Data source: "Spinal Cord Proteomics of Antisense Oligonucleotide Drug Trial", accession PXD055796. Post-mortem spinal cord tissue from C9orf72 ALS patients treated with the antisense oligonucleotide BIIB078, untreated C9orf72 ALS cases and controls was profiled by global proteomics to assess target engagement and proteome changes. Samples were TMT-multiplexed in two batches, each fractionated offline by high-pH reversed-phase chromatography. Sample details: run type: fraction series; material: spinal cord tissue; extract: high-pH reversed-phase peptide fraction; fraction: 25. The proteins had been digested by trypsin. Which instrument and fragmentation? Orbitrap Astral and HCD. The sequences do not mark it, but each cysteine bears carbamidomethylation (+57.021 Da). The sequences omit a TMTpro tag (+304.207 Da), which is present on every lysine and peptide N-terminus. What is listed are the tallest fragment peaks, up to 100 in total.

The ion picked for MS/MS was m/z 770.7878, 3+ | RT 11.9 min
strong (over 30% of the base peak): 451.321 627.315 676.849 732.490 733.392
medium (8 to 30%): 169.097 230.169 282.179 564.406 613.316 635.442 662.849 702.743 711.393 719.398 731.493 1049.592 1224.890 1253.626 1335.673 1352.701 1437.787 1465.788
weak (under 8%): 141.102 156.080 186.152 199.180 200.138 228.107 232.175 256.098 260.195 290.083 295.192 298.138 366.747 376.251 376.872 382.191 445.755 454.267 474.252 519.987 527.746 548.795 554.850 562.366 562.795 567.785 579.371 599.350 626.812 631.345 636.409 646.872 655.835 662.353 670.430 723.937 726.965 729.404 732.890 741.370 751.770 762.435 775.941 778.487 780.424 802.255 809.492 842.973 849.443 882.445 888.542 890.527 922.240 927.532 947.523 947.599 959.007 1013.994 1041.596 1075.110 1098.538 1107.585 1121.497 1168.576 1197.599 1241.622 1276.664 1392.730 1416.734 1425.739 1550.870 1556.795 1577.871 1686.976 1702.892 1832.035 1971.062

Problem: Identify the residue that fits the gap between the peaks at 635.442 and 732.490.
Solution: Subtraction gives 97.048, which matches the residue mass of proline (P) (97.053).

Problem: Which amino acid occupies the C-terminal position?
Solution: It is lysine (K).

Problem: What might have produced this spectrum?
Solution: RFGLEGCEVLIPALK
Posterior probability: 0.99

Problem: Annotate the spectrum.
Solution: {"451.321": "y1", "564.406": "y2", "635.442": "y3", "732.490": "y4", "366.747": "y4++", "778.487": "b4", "454.267": "b5++", "562.795": "b7++", "1253.626": "b8", "627.315": "b8++", "1352.701": "b9", "676.849": "b9++", "1465.788": "b10", "733.392": "b10++", "842.973": "y13-H2O++", "1832.035": "y14-H2O", "445.755": "b5-NH3++", "947.523": "b6-NH3", "1335.673": "b9-NH3", "1437.787": "a10", "141.102": "int(PA-CO)", "169.097": "int(PA)", "282.179": "int(IPA)"}

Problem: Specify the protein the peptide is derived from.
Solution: 2-oxoglutarate dehydrogenase complex component E1 (OGDH, Q02218), residues 277 to 291.

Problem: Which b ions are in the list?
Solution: b4, b5, b7, b8, b9 and b10.

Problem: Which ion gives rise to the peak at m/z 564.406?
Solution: The peak at m/z 564.406 belongs to y2, i.e. the last 2 residues (LK), charge 1+.